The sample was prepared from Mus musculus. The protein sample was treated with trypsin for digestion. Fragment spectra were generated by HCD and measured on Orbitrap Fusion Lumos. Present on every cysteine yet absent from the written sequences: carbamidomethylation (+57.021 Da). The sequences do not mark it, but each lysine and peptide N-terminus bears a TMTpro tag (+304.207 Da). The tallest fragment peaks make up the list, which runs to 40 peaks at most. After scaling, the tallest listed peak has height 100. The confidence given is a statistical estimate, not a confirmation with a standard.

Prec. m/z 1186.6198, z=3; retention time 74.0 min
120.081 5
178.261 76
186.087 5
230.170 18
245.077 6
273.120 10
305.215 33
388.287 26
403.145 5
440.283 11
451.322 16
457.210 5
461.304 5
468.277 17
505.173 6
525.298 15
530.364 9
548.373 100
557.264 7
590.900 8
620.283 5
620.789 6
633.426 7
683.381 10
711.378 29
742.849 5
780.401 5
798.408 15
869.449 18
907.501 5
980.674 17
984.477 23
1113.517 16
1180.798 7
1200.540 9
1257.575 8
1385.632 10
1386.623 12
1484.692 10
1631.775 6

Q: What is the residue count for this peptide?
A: The peptide is 23 residues long.

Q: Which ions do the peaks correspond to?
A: {"y1 +K": 451.322, "y2 +P": 548.373, "y3 +K": 980.674, "y5 +SI": 1180.798, "y5 2+": 590.900, "y10 2+": 907.501, "b1 +Y": 468.277, "b2 +G": 525.298, "b3 +W": 711.378, "b4 +S": 798.408, "b5 +A": 869.449, "b6 +D": 984.477, "b7 +E": 1113.517, "b8 +S": 1200.540, "b9 +G": 1257.575, "b10 +Q": 1385.632, "b11 +V": 1484.692, "b12 +F": 1631.775, "y2-H2O": 530.364, "b4-H2O": 780.401, "a1": 440.283, "a3": 683.381, "int(GQ)": 186.087, "int(DE)": 245.077, "int(SGQ)": 273.120, "int(SADE)": 403.145, "int(CSQE)": 505.173, "int(SIK)": 633.426, "Imm-F": 120.081, "cleaved tag": 305.215}

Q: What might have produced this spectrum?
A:
- YGWSADESGQVFICSQEESIKPK - firm, 99%

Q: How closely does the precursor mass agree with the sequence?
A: The mass error is +1.3 ppm, as the calculated m/z is 1186.6183.